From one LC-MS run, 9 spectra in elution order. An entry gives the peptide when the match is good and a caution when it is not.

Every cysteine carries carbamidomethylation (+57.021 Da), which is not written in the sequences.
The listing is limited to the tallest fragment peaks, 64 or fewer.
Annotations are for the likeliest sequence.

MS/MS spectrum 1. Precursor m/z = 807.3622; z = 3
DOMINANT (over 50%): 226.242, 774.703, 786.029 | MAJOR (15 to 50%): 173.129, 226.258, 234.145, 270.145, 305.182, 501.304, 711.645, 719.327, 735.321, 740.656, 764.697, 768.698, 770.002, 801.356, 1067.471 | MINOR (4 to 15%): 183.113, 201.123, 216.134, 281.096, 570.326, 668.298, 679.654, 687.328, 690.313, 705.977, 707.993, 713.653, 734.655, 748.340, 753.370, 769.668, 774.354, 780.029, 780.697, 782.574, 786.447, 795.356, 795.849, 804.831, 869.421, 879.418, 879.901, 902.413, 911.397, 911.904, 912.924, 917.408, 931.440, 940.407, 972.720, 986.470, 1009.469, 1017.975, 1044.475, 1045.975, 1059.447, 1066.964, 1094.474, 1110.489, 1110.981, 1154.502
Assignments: 234.145 (y2), 305.182 (y3), 501.304 (y5), 668.298 (y6), 1044.475 (y9), 795.849 (y14^2), 917.408 (y16^2), 1066.964 (y19^2), 711.645 (y19^3), 1110.489 (y20^2), 740.656 (y20^3), 769.668 (y21^3), 201.123 (b2), 931.440 (b9), 216.134 (y2-18), 570.326 (y6-98), 1017.975 (y19-98^2), 183.113 (b2-18), 270.145 (b3-18), 911.397 (b17-98^2), 1009.469 (b19-98^2), 173.129 (a2), 774.703 (parent-98^3), 786.029 (parent-64^3), 801.356 (parent-18^3), 770.002 (y21^3 13C), 911.904 (b17-98^2 13C), 1067.471 (y19^2 13C), 1110.981 (y20^2 13C)
Peptide candidates: {"LSSPSDKDTPSM[+15.9949]NTM[+15.9949]KS[+79.9663]PVASK": "high, 90%"}

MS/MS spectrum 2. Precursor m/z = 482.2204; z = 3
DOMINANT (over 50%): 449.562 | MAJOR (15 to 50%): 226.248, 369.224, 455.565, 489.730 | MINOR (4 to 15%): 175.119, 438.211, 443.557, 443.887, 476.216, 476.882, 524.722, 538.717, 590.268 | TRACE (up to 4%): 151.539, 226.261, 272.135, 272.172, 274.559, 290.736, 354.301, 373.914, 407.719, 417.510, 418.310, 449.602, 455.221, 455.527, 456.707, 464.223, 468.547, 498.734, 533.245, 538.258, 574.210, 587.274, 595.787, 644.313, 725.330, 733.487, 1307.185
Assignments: 175.119 (y1), 272.172 (y2), 369.224 (y3), 456.707 (y7^2), 272.135 (b2), 533.245 (b4), 590.268 (b5), 455.221 (b7^2), 538.717 (b8^2), 407.719 (y7-98^2), 595.787 (y10-98^2), 489.730 (b8-98^2), 538.258 (b9-98^2), 449.562 (parent-98^3), 476.216 (parent-18^3)
Peptide candidates: {"RDFNGYRS[+79.9663]PPR": "very high, 99%"}

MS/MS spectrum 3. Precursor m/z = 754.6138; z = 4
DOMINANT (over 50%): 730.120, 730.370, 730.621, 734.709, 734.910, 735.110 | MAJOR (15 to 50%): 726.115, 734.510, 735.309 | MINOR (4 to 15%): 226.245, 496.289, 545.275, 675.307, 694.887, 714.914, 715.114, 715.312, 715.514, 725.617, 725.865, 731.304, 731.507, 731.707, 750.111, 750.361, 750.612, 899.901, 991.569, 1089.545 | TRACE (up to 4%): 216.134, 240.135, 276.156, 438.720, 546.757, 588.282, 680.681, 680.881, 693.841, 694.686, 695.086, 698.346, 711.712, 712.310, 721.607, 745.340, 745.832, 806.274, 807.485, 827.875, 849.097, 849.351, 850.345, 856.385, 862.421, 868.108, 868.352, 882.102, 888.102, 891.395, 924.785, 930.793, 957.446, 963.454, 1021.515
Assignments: 1089.545 (y10), 545.275 (y10^2), 438.720 (b7^2), 546.757 (b9^2), 675.307 (b11^2), 827.875 (b14^2), 856.385 (b15^2), 899.901 (b16^2), 807.485 (y8-98), 991.569 (y10-98), 496.289 (y10-98^2), 1021.515 (y20-98^2), 240.135 (b2-17), 745.340 (b13-18^2), 745.832 (b13-17^2), 891.395 (b16-17^2), 730.120 (parent-98^4), 750.111 (parent-18^4), 750.361 (parent-17^4), 730.370 (parent-98^4 13C), 730.621 (parent-98^4 13C2), 750.612 (parent-17^4 13C)
Peptide candidates: {"KQQEQPHTDQESAFGSKPSPARPVS[+79.9663]AK": "low, 50%", "KQQEQPHTDQESAFGSKPS[+79.9663]PARPVSAK": "very low, 35%"}
Same sequence; the site is what is uncertain.

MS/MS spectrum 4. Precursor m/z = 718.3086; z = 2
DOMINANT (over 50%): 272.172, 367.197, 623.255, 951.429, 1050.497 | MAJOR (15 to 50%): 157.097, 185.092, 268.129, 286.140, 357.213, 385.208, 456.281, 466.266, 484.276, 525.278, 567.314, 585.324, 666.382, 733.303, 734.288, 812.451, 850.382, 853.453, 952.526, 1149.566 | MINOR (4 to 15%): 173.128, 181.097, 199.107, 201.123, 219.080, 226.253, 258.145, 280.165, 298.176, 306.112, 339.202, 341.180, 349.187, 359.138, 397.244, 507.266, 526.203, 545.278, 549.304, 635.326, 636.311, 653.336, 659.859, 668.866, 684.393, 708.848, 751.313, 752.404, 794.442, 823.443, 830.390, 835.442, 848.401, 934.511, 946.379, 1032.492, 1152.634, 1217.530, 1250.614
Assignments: 545.278 (y5), 946.379 (y8), 1217.530 (y11), 219.080 (b2), 306.112 (b3), 848.401 (y8-98), 359.138 (b4-18), 850.382 (b9-98)
Peptide candidates: {"AM[+15.9949]SALS[+79.9663]SFGQNAR": "moderate, 80%", "AM[+15.9949]SALSS[+79.9663]FGQNAR": "very low, 10%"}
Same sequence; the site is what is uncertain.

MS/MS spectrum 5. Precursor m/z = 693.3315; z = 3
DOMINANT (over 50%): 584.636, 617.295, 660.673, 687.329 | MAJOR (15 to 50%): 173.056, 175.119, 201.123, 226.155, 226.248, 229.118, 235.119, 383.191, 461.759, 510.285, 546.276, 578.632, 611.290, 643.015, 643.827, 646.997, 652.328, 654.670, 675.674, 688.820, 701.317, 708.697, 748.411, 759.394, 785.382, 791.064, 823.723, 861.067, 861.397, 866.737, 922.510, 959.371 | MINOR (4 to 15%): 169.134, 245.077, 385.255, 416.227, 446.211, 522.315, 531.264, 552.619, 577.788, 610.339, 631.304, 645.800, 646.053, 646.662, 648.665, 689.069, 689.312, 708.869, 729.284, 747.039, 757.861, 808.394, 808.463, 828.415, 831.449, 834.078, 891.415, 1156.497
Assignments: 175.119 (y1), 531.264 (y4), 383.191 (y6^2), 701.317 (y12^2), 757.861 (y13^2), 617.295 (y16^3), 229.118 (b2), 891.415 (y8-98), 446.211 (y8-98^2), 652.328 (y12-98^2), 708.869 (y13-98^2), 759.394 (y14-98^2), 201.123 (a2), 660.673 (parent-98^3), 687.329 (parent-18^3)
Peptide candidates: {"EVPHTLPTTLGS[+79.9663]PHQNNR": "high, 90%"}

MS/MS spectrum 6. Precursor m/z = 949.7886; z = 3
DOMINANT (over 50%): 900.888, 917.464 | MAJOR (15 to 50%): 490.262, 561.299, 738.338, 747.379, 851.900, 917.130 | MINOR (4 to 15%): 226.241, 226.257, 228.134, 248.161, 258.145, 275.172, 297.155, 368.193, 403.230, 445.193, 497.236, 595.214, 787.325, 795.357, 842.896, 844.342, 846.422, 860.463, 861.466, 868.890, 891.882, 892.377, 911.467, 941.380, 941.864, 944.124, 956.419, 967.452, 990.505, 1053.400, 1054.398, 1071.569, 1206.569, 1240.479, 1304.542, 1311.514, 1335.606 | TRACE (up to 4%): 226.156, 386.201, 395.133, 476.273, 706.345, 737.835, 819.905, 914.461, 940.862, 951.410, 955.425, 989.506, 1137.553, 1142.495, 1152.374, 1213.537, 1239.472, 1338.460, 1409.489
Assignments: 248.161 (y2), 476.273 (y4), 846.422 (y8), 1071.569 (y10), 967.452 (y17^2), 445.193 (b4), 914.461 (b8), 1137.553 (b21-98^2), 917.130 (parent-98^3), 917.464 (parent-98^3 13C)
Peptide candidates: {"LSDEVQNKPPEQVT[+79.9663]MPKPGTDVETK": "high, 90%"}

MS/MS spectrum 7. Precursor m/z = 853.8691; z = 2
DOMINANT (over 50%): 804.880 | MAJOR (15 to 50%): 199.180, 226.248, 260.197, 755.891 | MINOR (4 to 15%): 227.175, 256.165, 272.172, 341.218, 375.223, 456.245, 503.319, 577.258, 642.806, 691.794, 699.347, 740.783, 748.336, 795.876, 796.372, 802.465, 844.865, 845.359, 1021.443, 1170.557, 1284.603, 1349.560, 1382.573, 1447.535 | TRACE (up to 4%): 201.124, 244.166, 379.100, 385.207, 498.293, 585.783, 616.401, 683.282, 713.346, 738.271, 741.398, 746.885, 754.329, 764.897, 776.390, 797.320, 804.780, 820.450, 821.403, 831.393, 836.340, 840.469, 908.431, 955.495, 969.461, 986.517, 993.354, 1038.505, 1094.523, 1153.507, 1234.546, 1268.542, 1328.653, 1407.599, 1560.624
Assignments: 260.197 (y2), 375.223 (y3), 503.319 (y4), 616.401 (y5), 802.465 (y7), 969.461 (y8), 740.783 (y12^2), 797.320 (y13^2), 227.175 (b2), 341.218 (b3), 456.245 (b4), 738.271 (b6), 1447.535 (b12), 1560.624 (b13), 986.517 (y9-98), 1153.507 (y10-98), 577.258 (y10-98^2), 1268.542 (y11-98), 1382.573 (y12-98), 691.794 (y12-98^2), 748.336 (y13-98^2), 993.354 (b9-98), 1349.560 (b12-98), 199.180 (a2), 804.880 (parent-98^2), 844.865 (parent-18^2), 845.359 (parent-17^2)
Peptide candidates: {"ILNDS[+79.9663]DS[+79.9663]GELKDIK": "very high, 99%"}

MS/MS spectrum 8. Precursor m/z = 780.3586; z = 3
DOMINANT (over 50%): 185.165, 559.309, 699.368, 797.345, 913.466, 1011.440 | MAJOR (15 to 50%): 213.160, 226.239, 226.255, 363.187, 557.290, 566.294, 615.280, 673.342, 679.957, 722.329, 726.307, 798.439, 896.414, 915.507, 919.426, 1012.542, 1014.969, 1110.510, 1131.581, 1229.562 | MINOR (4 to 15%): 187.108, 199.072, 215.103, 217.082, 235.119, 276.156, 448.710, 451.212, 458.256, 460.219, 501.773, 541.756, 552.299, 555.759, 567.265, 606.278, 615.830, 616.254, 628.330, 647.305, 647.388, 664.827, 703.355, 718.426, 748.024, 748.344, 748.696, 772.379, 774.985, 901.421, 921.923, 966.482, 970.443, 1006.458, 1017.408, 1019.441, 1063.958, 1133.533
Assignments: 276.156 (y2), 363.187 (y3), 559.309 (y5), 726.307 (y6), 797.345 (y7), 896.414 (y8), 448.710 (y8^2), 1011.440 (y9), 1110.510 (y10), 555.759 (y10^2), 1063.958 (y19^2), 213.160 (b2), 647.388 (b6), 718.426 (b7), 1229.562 (b11), 615.280 (b11^2), 722.329 (b13^2), 628.330 (y6-98), 699.368 (y7-98), 798.439 (y8-98), 913.466 (y9-98), 1014.969 (y19-98^2), 915.507 (b9-98), 458.256 (b9-98^2), 501.773 (b10-98^2), 541.756 (b10-18^2), 1131.581 (b11-98), 566.294 (b11-98^2), 606.278 (b11-18^2), 615.830 (b12-98^2), 673.342 (b13-98^2), 185.165 (a2), 187.108 (internal VS), 199.072 (internal SE-18), 215.103 (internal VD), 217.082 (internal SE), 235.119 (internal PH)
Peptide candidates: {"LVPHTVAS[+79.9663]QSEVDVAS[+79.9663]PVSEK": "very high, 98%"}

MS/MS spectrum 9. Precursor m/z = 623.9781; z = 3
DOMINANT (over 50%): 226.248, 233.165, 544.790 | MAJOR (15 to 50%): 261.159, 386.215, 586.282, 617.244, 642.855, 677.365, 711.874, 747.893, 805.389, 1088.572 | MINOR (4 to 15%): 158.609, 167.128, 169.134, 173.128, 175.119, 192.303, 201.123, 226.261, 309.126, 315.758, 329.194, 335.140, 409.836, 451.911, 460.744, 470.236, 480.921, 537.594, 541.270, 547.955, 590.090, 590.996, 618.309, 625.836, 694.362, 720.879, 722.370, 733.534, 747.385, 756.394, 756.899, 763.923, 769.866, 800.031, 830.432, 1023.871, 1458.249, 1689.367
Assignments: 175.119 (y1), 386.215 (y3), 460.744 (y7^2), 1088.572 (y9), 544.790 (y9^2), 642.855 (y11^2), 769.866 (y13^2), 805.389 (y14^2), 586.282 (y15^3), 261.159 (b2), 677.365 (y12-98^2), 720.879 (y13-98^2), 756.394 (y14-98^2), 233.165 (a2), 756.899 (y14-98^2 13C)
Peptide candidates: {"LFASS[+79.9663]PVPAHFLHPNR": "very high, 98%"}
Taxon: Arabidopsis thaliana

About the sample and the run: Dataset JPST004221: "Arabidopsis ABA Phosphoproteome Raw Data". Organism: Arabidopsis thaliana. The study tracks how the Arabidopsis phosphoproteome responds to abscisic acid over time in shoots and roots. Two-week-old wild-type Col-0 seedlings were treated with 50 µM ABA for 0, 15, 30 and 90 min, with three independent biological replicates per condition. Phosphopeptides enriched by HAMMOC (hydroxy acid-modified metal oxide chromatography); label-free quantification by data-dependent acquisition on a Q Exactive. Recorded for this sample: strain: Col-0; genotype: wild type; material: root; treatment: abscisic acid (ABA); dose: 50 µM; time: 0 min; extract: phosphopeptide enrichment (HAMMOC). Protein digestion was performed with trypsin. The instrument in this experiment was Q Exactive; ions were fragmented by HCD.